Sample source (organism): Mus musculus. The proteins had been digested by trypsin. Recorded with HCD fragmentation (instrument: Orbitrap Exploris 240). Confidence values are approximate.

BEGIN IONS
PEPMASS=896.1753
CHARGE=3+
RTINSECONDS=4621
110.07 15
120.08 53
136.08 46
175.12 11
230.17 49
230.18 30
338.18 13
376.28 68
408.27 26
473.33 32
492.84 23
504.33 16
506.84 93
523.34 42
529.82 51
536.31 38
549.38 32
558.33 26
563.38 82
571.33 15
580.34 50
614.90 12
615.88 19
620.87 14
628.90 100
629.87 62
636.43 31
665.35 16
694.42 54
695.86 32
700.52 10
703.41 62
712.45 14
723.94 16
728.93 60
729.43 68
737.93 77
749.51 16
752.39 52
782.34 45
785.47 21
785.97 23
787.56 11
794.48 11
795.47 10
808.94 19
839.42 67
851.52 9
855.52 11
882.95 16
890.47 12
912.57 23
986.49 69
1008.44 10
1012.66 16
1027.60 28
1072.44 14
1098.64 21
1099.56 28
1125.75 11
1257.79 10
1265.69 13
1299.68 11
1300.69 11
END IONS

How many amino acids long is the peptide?
The peptide has 17 residues.

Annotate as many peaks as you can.
- y1+, 376.28
- y2+, 536.31
- y3+, 665.35
- y4+, 752.39
- y5+, 839.42
- y6+, 986.49
- y7+, 1099.56
- y9+, 1299.68
- b2+, 700.52
- b3+, 787.56
- b5+, 1012.66
- b5++, 506.84
- b6+, 1125.75
- b6++, 563.38
- b7++, 628.90
- b8++, 694.42
- b9++, 737.93
- b10++, 794.48
- b9-H2O++, 728.93
- b9-NH3++, 729.43
- b10-H2O++, 785.47
- b10-NH3++, 785.97
- immonium F, 120.08
- y9+ iso1, 1300.69

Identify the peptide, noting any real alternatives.
[TMT6plex]-LK[TMT6plex]SPQIMMSILFSSEC[Carbamidomethyl]K[TMT6plex]
Conf.: 0.90
Other contenders: none found

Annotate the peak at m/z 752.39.
m/z 752.39 is assigned as y4+, that is, the last 4 residues (SECK), charge 1+.

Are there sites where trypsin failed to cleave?
Missed cleavages: 1; C-terminal to K2.

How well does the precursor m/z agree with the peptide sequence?
The deviation from the calculated m/z of 896.1698 is +6.1 ppm.

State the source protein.
ABPBG27 (Scgb2b27, Q8R1E9), residues 75 to 91 (shared; other genes: 1).